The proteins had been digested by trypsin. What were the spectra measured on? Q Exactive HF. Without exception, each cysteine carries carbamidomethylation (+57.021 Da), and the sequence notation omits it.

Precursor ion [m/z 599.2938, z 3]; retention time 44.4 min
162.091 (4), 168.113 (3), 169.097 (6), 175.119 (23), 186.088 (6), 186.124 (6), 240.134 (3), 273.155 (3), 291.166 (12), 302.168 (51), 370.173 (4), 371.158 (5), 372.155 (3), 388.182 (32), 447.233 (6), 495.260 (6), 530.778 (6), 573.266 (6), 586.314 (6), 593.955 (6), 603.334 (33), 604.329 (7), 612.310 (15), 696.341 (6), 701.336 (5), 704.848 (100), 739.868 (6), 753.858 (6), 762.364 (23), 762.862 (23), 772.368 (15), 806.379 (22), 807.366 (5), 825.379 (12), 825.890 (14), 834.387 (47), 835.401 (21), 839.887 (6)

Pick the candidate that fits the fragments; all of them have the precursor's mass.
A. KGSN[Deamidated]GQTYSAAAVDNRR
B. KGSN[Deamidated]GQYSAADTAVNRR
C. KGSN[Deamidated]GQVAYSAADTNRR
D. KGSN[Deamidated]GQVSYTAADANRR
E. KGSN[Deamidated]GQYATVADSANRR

E, sequence KGSN[Deamidated]GQYATVADSANRR.

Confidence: 99%
Peak labels: 168.113 = b2-H2O+, 169.097 = b2-NH3+, 175.119 = y1+, 186.088 = int GQ, 186.124 = b2+, 273.155 = b3+, 302.168 = y5++, 370.173 = b4-H2O+, 371.158 = b4-NH3+, 388.182 = b4+, 495.260 = y9++, 530.778 = y10++, 573.266 = b6+, 586.314 = y5-NH3+, 603.334 = y5+, 612.310 = y11++, 696.341 = y13-NH3++, 701.336 = y6-NH3+, 704.848 = y13++, 753.858 = y14-NH3++, 762.364 = y14++, 762.862 = y14++ iso1, 772.368 = y7-NH3+, 807.366 = b8+, 825.379 = y16-H2O++, 834.387 = y16++